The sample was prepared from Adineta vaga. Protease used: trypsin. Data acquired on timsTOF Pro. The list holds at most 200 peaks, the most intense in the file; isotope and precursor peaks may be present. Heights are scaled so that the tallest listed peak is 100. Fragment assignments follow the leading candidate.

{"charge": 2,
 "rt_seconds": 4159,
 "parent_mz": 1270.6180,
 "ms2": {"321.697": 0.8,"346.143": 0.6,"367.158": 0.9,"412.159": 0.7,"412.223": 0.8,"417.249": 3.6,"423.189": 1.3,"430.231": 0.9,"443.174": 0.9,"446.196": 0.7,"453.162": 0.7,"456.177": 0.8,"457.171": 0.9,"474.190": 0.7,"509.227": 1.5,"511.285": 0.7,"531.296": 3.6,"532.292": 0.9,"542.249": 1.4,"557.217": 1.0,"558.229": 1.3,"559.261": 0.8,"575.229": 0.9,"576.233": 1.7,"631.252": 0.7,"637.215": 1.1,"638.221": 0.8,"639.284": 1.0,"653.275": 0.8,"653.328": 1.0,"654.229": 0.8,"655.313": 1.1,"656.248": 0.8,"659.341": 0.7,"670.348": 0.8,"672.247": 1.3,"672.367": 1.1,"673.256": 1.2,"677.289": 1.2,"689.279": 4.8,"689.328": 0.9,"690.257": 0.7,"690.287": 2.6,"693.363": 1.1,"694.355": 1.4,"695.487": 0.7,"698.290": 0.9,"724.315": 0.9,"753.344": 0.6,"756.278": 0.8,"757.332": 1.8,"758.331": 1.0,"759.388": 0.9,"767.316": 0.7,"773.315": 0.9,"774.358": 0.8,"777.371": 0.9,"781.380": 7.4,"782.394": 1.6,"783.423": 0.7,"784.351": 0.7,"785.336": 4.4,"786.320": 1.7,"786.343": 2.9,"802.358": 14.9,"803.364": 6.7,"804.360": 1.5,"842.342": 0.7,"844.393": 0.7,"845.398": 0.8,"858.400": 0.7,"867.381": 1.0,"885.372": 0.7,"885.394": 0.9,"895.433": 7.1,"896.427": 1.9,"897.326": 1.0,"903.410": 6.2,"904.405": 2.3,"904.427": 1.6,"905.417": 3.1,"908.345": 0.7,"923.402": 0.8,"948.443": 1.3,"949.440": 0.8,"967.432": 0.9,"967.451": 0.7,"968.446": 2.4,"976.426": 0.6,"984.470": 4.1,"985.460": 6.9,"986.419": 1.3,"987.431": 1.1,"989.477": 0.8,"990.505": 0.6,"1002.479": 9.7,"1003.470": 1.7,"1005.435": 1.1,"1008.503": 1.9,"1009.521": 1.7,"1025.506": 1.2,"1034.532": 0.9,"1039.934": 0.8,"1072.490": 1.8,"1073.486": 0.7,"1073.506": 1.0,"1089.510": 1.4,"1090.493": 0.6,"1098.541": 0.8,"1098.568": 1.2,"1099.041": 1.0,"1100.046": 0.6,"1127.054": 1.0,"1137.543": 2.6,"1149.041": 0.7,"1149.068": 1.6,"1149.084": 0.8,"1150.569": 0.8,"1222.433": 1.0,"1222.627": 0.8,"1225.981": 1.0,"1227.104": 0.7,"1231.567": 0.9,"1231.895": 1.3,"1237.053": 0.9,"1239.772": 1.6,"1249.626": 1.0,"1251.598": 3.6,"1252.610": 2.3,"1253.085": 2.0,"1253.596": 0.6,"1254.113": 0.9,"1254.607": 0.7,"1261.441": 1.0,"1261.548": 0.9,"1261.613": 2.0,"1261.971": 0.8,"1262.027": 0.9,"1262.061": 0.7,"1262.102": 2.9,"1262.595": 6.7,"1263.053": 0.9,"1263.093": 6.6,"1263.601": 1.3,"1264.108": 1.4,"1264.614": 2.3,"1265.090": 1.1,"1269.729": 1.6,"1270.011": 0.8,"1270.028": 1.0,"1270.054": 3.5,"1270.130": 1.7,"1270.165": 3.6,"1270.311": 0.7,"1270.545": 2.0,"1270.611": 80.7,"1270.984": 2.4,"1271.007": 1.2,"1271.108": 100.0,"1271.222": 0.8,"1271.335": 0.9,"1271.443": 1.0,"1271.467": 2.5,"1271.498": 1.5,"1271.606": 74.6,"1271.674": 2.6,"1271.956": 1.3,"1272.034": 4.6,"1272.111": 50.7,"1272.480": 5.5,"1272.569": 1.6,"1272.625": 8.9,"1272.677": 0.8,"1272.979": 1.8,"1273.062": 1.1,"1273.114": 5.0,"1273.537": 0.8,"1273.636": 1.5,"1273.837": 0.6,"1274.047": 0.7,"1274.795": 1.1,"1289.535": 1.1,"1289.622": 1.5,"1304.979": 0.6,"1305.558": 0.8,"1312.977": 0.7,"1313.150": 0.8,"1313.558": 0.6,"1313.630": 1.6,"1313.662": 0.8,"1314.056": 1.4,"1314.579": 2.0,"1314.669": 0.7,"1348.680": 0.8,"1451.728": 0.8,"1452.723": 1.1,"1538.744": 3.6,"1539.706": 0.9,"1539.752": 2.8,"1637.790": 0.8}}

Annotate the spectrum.
417.249 y3, 430.231 int TNIT, 531.296 y4, 693.363 b13-H2O^2, 694.355 y5, 781.380 y6, 895.433 y7, 990.505 y8-H2O, 1008.503 y8, 1025.506 y18-NH3^2, 1137.543 y9, 1251.598 y10, 1252.610 y10 M+1, 1261.613 p-H2O^2, 1451.728 y12, 1452.723 y12 M+1, 1538.744 y13, 1539.752 y13 M+1, 1637.790 y14

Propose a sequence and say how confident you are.
KETDTNITVSSINELNSYNIER (prob. 0.90)

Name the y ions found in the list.
y3, y4, y5, y6, y7, y8, y9, y10, y12, y13 and y14.

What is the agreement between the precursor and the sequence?
Theory gives m/z 1270.6274; the error is then -7.4 ppm.